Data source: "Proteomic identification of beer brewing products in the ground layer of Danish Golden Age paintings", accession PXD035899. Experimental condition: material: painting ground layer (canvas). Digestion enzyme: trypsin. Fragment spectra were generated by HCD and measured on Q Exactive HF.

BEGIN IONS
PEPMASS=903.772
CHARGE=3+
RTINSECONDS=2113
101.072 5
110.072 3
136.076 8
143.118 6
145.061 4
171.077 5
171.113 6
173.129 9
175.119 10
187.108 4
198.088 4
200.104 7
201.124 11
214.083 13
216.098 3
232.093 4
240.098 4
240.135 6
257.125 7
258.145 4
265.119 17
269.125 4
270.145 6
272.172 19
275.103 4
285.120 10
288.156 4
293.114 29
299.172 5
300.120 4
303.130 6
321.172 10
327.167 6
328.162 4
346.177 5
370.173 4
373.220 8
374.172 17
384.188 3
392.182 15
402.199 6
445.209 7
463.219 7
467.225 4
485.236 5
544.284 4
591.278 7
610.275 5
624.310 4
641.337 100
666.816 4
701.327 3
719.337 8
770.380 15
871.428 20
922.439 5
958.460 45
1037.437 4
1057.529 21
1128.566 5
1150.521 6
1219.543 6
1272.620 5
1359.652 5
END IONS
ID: EYVAQQTC[Carbamidomethyl]GISISGSAVSTEPGNTPR [confident, 99%]
Monoisotopic mass: 2708.2712 Da
Matched intensity: 89%
Bonds covered: 19 of 25
Measured neutral mass: 2708.294 Da
Order taken from the database: E1-Y2, T7-G9, S11-I12, G14-S15, G22-N23
Interpreted peaks: 101.07 (Imm-Q), 136.08 (Imm-Y), 143.12 (int(VA-CO)), 145.06 (int(SG)), 171.11 (int(VA)), 173.13 (int(IS-CO)), 175.12 (y1+), 187.11 (int(VS)), 198.09 (int(NT-H2O)), 200.10 (int(AQ)), 201.12 (int(IS)), 214.08 (int(SGS-H2O)), 216.10 (int(NT)), 232.09 (int(SGS)), 240.14 (int(GIS-H2O)), 257.13 (int(QQ)), 258.15 (int(GIS)), 265.12 (a2+), 269.13 (int(PGN)), 270.15 (int(SIS-H2O)), 272.17 (y2+), 275.10 (b2-H2O+), 288.16 (int(SIS)), 293.11 (b2+), 299.17 (int(VAQ)), 303.13 (int(SGSA)), 321.17 (y6++), 328.16 (int(AQQ)), 370.17 (int(PGNT)), 373.22 (y3+), 374.17 (b3-H2O+), 392.18 (b3+), 445.21 (b4-H2O+), 463.22 (b4+), 467.23 (int(PGNTP)), 544.28 (y5+), 591.28 (b5+), 624.31 (y6-NH3+), 641.34 (y6+), 701.33 (b6-H2O+), 719.34 (b6+), 770.38 (y7+), 871.43 (y8+), 958.46 (y9+), 1037.44 (b9+), 1057.53 (y10+), 1128.57 (y11+), 1150.52 (b10+), 1219.54 (b11-H2O+), 1272.62 (y13+), 1359.65 (y14+)